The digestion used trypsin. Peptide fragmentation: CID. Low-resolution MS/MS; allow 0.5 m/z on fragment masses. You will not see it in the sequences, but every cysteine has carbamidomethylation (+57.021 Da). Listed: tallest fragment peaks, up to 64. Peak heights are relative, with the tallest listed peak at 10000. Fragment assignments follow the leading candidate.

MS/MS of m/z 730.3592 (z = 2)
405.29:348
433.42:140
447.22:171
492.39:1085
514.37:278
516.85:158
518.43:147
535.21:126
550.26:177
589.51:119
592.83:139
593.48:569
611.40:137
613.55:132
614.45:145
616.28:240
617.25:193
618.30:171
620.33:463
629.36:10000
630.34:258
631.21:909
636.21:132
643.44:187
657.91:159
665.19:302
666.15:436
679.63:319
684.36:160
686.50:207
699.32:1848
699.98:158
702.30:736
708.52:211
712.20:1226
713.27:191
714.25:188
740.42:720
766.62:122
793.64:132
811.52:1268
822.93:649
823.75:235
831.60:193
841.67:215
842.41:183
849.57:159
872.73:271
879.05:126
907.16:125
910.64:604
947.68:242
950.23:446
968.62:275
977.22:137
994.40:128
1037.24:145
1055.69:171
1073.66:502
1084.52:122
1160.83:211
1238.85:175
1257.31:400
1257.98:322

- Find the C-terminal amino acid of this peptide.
  R, arginine.

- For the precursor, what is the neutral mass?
  The m/z less the proton mass (1.00728), all multiplied by 2, is 1458.704 Da.

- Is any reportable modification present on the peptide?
  No modifications to list.

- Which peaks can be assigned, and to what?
  405.29 y3 +TER, 492.39 y4 +S, 593.48 y5 +T, 740.42 y6 +F, 811.52 y7 +A, 910.64 y8 +V, 1073.66 y9 +Y, 1160.83 y10 +S, 629.36 y11(2+) +P, 968.62 b9

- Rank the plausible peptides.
  - TTPSYVAFTSTER, probability 99%

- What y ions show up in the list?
  y3, y4, y5, y6, y7, y8, y9, y10 and y11.